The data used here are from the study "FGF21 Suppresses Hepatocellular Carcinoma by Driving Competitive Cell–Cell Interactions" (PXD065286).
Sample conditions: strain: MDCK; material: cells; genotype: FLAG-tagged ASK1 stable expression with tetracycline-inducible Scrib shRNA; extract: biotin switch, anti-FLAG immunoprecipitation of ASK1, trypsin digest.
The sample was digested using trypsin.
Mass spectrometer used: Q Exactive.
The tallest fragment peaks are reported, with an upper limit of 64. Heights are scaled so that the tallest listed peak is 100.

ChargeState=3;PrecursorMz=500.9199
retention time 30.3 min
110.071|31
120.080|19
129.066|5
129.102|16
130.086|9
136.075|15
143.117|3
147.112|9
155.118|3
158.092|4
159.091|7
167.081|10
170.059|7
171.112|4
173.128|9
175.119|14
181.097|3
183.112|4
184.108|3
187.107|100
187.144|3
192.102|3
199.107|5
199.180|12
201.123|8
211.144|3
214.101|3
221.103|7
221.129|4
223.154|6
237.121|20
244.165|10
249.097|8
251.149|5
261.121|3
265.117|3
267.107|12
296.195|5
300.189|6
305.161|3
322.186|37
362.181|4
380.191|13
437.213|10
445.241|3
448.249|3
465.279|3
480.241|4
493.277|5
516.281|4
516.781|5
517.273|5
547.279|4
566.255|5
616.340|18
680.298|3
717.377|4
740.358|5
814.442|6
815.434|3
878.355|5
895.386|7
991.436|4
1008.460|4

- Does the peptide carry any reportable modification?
  No.

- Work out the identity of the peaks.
  immonium H (110.071); immonium F (120.080); y1-NH3+ (158.092); y1+ (175.119); a2+ (199.180); y2-NH3+ (305.161); y2+ (322.186); internal LEH-H2O (362.181); internal LEH (380.191); y3+ (437.213); a4+ (465.279); b4+ (493.277); y4+ (566.255); y5+ (680.298); y7-NH3+ (878.355); y7+ (895.386); y8-NH3+ (991.436)

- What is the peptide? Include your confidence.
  {"LLEHITNNEDFR": "99%"}

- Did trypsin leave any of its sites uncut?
  No, none.

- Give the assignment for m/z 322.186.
  The ion y2+ gives the peak at m/z 322.186; it corresponds to the last 2 residues (FR), charge 1+.

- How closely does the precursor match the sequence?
  Calculated m/z: 500.9196; error: +0.7 ppm.

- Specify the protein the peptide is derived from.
  Protein phosphatase 1B (PPM1B, A0A8C0N3R5), residues 75 to 86.